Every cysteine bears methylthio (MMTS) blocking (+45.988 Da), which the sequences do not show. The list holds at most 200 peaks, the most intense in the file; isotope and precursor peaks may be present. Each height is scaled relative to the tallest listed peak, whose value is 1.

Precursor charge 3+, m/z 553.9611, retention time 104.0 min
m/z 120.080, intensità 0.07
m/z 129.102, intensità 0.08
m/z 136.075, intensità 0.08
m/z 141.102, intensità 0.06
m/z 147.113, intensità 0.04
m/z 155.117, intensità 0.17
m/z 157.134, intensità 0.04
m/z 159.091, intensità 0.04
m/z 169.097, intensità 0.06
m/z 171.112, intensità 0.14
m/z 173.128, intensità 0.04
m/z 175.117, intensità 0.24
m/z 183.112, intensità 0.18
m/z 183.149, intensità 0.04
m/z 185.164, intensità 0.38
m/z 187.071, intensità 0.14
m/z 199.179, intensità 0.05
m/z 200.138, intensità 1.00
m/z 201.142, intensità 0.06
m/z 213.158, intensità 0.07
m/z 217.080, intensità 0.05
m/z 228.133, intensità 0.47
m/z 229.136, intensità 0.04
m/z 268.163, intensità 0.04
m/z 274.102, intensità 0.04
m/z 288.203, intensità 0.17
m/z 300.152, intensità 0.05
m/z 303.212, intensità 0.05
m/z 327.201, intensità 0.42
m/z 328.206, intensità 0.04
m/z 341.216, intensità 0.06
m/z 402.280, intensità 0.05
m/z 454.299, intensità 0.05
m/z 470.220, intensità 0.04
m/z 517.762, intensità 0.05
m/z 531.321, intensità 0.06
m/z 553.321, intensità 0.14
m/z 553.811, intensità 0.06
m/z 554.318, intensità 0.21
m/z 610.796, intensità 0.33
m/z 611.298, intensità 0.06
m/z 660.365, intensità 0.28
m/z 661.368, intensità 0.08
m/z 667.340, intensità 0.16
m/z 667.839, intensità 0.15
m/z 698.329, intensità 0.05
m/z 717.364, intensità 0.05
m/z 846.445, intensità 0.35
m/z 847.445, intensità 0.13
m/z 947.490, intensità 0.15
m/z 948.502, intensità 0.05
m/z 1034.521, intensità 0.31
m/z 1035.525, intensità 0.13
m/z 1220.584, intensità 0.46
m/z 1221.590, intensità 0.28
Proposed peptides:
1) NLVIGESTWEEVKR [0.99]
PTMs: none
Molecular formula: C73H118N20O24
Mass error: -0.8 ppm
Matched intensity: 77%
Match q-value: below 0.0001
From protein: Phosphatidylglycerol phospholipase C (PGC1, Q08959)
Residues: 60-73
Taxon: Saccharomyces cerevisiae
Residues whose order the peaks leave open: N1-L2, G5-E6
Ion assignments: 175.117 y1 +R, 303.212 y2 +K, 402.280 y3 +V, 531.321 y4 +E, 660.365 y5 +E, 846.445 y6 +W, 947.490 y7 +T, 1034.521 y8 +S, 517.762 y8²⁺, 1220.584 y10 +GE, 610.796 y10²⁺, 667.340 y11²⁺ +I, 228.133 b2 +NL, 327.201 b3 +V, 200.138 a2, 171.112 int(IG), 185.164 int(LV-CO), 187.071 int(GE), 213.158 int(LV), 217.080 int(ES), 274.102 int(GES), 300.152 int(IGE), 159.091 imm W, 201.142 a2 13C, 229.136 b2 13C, 328.206 b3 13C, 611.298 y10²⁺ 13C, 661.368 y5 13C, 667.839 y11²⁺ 13C, 847.445 y6 13C, 1035.525 y8 13C, 1221.590 y10 13C

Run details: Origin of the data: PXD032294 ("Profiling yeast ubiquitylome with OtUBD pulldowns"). The sample derives from Saccharomyces cerevisiae. Recorded for this sample: material: whole cell lysate, affinity pulldown eluate; medium: YPD; time: mid-exponential phase. Protein digestion was performed with trypsin. Instrument | Q Exactive.